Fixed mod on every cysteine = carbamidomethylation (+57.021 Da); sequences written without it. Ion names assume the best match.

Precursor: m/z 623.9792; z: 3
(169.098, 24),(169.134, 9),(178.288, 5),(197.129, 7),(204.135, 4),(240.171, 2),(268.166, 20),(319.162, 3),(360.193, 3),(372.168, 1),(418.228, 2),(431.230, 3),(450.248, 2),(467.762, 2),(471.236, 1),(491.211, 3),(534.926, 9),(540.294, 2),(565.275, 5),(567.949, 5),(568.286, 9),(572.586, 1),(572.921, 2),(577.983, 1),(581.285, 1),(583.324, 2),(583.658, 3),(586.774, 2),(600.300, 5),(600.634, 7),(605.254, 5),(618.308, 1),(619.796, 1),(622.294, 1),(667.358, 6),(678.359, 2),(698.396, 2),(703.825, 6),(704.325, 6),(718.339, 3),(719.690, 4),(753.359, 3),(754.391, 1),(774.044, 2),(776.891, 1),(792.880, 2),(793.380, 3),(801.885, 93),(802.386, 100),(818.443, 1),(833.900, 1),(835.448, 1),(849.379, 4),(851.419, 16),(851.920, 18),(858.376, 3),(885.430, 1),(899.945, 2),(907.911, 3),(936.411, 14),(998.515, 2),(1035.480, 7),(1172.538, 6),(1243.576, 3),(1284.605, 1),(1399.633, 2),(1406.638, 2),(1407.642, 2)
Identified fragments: y2 204.135, y3 319.162, y5 491.211, y6 605.254, y7 718.339, y8 849.379, y9 936.411, y10 1035.480, y11 1172.538, y11(2+) 586.774, y12 1243.576, y12(2+) 622.294, y13 1406.638, y13(2+) 703.825, y14(2+) 753.359, y15(2+) 801.885, y15(3+) 534.926, y16(2+) 851.419, y16(3+) 567.949, y17(2+) 899.945, y17(3+) 600.300, b2 169.098, b3 268.166, b7 698.396, b8 835.448, b8(2+) 418.228, b9(2+) 467.762, b16(2+) 833.900, y15-H2O(2+) 792.880, a3 240.171, p-NH3(3+) 618.308, internal PV-CO 169.134, internal PV 197.129, internal PVY 360.193, internal YAH 372.168, internal PVYA 431.230, internal VYAH 471.236, internal PVYAH 568.286, internal PVYAHV 667.358, y17(3+) M+1 600.634, y13(2+) M+1 704.325, y15-H2O(2+) M+1 793.380, y15(2+) M+1 802.386, y16(2+) M+1 851.920, y13 M+1 1407.642
Likeliest peptide: APVPVYAHVSMINGDDGK, 99%
Modified residues: none
Monoisotopic mass: 1868.9091 Da
Bond coverage: 15 of 17
Protein: Glutamate--tRNA ligase (gltX, Q8XBN2)
Residues: 219-236
Protein's organism: Escherichia coli
Observed mass: 1868.916 Da

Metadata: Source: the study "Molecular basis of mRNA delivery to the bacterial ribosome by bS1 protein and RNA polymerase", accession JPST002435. The sample is from Escherichia coli. Conditions of this sample: fraction: peptide SEC fraction 9. Digested with trypsin. The instrument was Orbitrap Fusion Lumos, and the fragmentation method was HCD.